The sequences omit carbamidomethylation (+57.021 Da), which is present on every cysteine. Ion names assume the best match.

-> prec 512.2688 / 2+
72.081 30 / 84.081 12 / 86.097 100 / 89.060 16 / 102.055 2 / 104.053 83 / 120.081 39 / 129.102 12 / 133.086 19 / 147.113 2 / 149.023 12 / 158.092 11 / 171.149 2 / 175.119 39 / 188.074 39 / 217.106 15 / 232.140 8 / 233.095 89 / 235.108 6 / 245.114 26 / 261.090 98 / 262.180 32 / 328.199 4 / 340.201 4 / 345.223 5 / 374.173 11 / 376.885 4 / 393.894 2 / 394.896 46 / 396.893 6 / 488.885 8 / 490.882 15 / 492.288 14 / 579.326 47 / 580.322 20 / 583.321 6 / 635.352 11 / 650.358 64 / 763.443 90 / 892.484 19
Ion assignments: 175.119: y1 +R | 232.140: y2 +G | 345.223: y3 +L | 492.288: y4 +F | 579.326: y5 +S | 650.358: y6 +A | 763.443: y7 +L | 892.484: y8 +E | 261.090: b2 +ME | 374.173: b3 +L | 158.092: y1-NH3 | 328.199: y3-NH3 | 233.095: a2 | 235.108: internal SF | 86.097: immonium L/I | 102.055: immonium E | 104.053: immonium M | 120.081: immonium F
Assignment: MELASFLGR
Estimated probability: 0.99
Formula: C45H74N12O13S | Calculated monoisotopic mass: 1022.5219 Da | Precursor mass error: +1.1 ppm | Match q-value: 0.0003 | Residues whose order the peaks leave open: none

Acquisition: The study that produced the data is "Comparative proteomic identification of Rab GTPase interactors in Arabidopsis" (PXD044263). The sample derives from Arabidopsis thaliana. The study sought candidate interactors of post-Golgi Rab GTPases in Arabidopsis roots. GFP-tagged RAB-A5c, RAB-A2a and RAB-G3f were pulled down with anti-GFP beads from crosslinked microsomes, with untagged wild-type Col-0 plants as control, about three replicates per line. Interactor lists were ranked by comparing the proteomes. Digest: trypsin. Measurements were performed with Q Exactive as the instrument.